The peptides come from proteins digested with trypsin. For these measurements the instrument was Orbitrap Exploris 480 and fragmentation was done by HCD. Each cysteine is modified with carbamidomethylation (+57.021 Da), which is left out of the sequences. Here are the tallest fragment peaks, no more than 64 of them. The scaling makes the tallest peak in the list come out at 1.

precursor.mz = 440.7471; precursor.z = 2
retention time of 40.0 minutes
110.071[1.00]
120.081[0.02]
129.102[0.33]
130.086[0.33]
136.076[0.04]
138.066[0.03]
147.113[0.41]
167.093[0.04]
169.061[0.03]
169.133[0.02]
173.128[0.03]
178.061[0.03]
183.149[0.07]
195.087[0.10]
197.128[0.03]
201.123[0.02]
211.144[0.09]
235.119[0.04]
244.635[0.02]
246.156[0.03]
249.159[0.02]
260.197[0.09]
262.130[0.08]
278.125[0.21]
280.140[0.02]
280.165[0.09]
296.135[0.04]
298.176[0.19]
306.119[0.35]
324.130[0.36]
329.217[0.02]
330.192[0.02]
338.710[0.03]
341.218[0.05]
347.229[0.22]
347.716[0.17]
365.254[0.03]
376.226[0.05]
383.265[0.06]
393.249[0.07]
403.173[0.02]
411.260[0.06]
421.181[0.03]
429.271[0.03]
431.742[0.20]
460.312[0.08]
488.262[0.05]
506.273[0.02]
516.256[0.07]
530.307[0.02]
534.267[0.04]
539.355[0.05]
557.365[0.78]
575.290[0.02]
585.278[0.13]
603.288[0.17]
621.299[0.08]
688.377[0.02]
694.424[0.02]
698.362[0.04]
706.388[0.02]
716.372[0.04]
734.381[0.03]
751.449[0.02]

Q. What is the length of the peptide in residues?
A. 8 residues.

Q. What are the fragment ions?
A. 147.11 y1, 260.20 y2, 347.23 y3, 460.31 y4, 557.37 y5, 694.42 y6, 347.72 y6^2+, 751.45 y7, 376.23 y7^2+, 324.13 b3, 421.18 b4, 534.27 b5, 621.30 b6, 734.38 b7, 129.10 y1-H2O, 130.09 y1-NH3, 329.22 y3-H2O, 539.36 y5-H2O, 338.71 y6-H2O^2+, 169.06 b2-H2O, 306.12 b3-H2O, 403.17 b4-H2O, 516.26 b5-H2O, 603.29 b6-H2O, 716.37 b7-H2O, 296.14 a3, 506.27 a5, 706.39 a7, 431.74 precursor-H2O^2+, 167.09 int. GH-CO, 173.13 int. LS-CO, 183.15 int. PL-CO, 195.09 int. GH, 201.12 int. LS, 211.14 int. PL, 235.12 int. HP, 280.17 int. PLS-H2O, 298.18 int. PLS, 411.26 int. PLSL, 110.07 immonium H

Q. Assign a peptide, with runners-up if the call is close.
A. EGHPLSLK
Estimated confidence: very high, 99%

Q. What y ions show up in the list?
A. y1, y2, y3, y4, y5, y6 and y7.